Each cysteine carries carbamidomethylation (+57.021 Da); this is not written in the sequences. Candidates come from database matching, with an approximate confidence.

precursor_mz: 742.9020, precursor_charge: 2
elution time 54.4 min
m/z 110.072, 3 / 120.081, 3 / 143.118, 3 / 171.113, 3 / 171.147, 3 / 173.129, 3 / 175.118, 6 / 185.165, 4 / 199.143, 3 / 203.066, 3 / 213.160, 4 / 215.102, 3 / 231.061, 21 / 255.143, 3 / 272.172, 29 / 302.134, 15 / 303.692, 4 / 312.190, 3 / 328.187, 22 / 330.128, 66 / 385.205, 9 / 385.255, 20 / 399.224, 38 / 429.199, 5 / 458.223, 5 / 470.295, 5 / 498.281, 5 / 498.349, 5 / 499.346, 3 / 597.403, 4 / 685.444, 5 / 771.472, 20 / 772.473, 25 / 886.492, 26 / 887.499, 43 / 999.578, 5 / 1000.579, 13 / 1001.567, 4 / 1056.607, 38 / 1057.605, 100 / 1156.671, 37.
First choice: DDVVGLDSSVILPR
Probability: 0.99
Explained intensity: 47%; Backbone bonds with an ion: 10 of 13; Protein match: Glycine--tRNA ligase (glyQS, A0A9R0P2W5); Location: 59-72; Taxon: Amycolatopsis mediterranei; Precursor neutral mass: 1483.789 Da; Order not fixed by the main ion series: V10-I11
Peak assignments:
143.118	int GL-CO
171.113	int GL
171.147	int VV-CO
175.118	y1
185.165	int VI-CO
199.143	int VV
203.066	a2
213.160	int VI
215.102	int DV
231.061	b2
255.143	y2-NH3
272.172	y2
302.134	a3
330.128	b3
385.205	int VGLD
385.255	y3
429.199	b4
597.403	y5
771.472	y7
886.492	y8
999.578	y9
1056.607	y10

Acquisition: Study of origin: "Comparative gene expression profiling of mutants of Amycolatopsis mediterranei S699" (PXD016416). The sample analysed here came from Amycolatopsis mediterranei S699. Experimental condition: material: cells. The proteins had been digested by trypsin. The peptides were measured on Q Exactive.